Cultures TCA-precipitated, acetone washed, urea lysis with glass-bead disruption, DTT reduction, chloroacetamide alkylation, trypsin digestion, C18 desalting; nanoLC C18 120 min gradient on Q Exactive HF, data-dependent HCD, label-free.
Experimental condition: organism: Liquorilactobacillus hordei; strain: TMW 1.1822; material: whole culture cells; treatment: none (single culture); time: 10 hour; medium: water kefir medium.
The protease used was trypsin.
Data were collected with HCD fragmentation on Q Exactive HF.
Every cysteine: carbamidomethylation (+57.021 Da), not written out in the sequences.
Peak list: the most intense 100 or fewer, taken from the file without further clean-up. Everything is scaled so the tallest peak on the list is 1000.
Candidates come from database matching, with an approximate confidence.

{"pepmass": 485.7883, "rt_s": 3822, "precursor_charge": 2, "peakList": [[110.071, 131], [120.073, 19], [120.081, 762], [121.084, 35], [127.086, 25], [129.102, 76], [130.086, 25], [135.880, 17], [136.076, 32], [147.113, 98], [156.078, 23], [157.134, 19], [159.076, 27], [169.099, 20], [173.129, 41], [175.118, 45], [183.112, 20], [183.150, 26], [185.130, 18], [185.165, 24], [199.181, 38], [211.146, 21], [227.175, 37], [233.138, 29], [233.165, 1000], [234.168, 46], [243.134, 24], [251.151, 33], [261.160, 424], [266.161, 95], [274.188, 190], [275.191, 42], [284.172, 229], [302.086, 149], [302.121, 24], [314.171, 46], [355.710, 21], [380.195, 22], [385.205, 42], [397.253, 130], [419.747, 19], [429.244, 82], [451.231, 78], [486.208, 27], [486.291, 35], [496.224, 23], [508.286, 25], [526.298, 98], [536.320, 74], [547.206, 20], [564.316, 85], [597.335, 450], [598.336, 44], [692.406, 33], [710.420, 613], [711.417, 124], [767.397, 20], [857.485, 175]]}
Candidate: LFIAELHK - 0.99
Elemental formula: C47H75N11O11
Monoisotopic mass: 969.5648 Da
Cleavages seen: 7 of 7
Protein: P-type Cu(+) transporter (BSQ49_02140, A0A3Q8CMV7)
Residues the ladder does not order: none
Assignments: 110.071: imm H, 120.081: imm F, 121.084: imm F+i, 129.102: y1-H2O, 130.086: y1-NH3, 147.113: y1, 157.134: int(IA-CO), 185.130: int(IA), 233.165: a2, 234.168: a2+i, 243.134: int(EL), 251.151: int(LH), 261.160: b2, 266.161: y2-H2O, 284.172: y2, 314.171: int(IAE), 355.710: y6²⁺, 380.195: int(ELH), 397.253: y3, 429.244: y7²⁺, 451.231: int(AELH), 508.286: y4-H2O, 526.298: y4, 597.335: y5, 598.336: y5+i, 692.406: y6-H2O, 710.420: y6, 711.417: y6+i, 857.485: y7